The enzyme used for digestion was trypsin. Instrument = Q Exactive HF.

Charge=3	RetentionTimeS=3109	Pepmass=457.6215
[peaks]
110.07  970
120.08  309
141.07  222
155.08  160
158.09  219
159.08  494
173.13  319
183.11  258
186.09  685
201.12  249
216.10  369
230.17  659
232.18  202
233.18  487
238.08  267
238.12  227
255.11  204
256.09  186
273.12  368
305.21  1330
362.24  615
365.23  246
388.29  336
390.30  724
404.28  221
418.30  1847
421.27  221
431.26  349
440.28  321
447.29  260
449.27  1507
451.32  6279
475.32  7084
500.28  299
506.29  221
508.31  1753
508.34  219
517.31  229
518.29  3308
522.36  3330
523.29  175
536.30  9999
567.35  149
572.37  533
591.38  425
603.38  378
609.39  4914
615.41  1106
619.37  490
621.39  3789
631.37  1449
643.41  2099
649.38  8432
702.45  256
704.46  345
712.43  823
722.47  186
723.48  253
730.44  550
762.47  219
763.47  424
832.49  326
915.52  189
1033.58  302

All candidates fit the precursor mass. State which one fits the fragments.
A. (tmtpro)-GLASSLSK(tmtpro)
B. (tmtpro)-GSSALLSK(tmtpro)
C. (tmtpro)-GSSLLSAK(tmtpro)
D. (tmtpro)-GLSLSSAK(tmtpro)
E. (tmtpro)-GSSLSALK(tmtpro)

(tmtpro)-GSSLLSAK(tmtpro), choice C. Matched b and y fragment ions: 3 for A, 4 for B, 9 for C, 6 for D and 6 for E.

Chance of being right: 0.99
Assigned peaks: {"451.32": "y1", "522.36": "y2", "609.39": "y3", "722.47": "y4", "362.24": "b1", "449.27": "b2", "536.30": "b3", "649.38": "b4", "762.47": "b5", "591.38": "y3-H2O", "704.46": "y4-H2O", "431.26": "b2-H2O", "518.29": "b3-H2O", "631.37": "b4-H2O", "421.27": "a2", "508.31": "a3", "621.39": "a4", "141.07": "internal SA-H2O", "159.08": "internal SA", "173.13": "internal SL-CO", "183.11": "internal SL-H2O", "201.12": "internal SL", "305.21": "cleaved tag"}